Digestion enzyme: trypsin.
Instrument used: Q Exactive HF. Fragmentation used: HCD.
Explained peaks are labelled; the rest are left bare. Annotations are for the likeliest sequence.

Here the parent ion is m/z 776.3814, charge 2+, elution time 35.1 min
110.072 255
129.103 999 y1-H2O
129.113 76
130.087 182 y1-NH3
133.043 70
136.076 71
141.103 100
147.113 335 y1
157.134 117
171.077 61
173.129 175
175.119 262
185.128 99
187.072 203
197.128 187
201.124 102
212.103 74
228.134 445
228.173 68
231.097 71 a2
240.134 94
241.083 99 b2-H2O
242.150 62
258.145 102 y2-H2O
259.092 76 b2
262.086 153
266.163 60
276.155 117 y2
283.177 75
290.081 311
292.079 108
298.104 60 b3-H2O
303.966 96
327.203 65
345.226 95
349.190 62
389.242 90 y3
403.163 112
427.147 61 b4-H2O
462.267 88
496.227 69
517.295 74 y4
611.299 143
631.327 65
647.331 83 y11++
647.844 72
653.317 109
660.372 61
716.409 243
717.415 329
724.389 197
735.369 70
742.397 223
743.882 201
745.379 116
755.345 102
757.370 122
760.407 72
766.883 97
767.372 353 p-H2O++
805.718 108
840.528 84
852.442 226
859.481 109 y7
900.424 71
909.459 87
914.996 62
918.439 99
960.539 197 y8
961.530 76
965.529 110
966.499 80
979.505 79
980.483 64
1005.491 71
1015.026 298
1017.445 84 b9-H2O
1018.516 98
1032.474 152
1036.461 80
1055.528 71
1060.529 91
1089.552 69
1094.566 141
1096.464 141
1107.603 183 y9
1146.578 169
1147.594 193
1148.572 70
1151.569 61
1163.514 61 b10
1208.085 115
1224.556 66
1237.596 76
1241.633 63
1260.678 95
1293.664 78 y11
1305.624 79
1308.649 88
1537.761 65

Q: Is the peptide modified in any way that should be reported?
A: No modifications to list.

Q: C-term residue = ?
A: Lysine (K)

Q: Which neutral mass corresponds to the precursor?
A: 1550.748 Da, calculated as (m/z − 1.00728) × 2.

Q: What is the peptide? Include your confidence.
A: EEGEFTDKVQIEK
Certainty: 99%
Next best: n/a

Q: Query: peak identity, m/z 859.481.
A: Peak at m/z 859.481, assigned y7: the last 7 residues (DKVQIEK), charge 1+.

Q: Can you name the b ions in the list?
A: b2 and b10.

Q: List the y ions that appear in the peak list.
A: y1, y2, y3, y4, y7, y8, y9 and y11.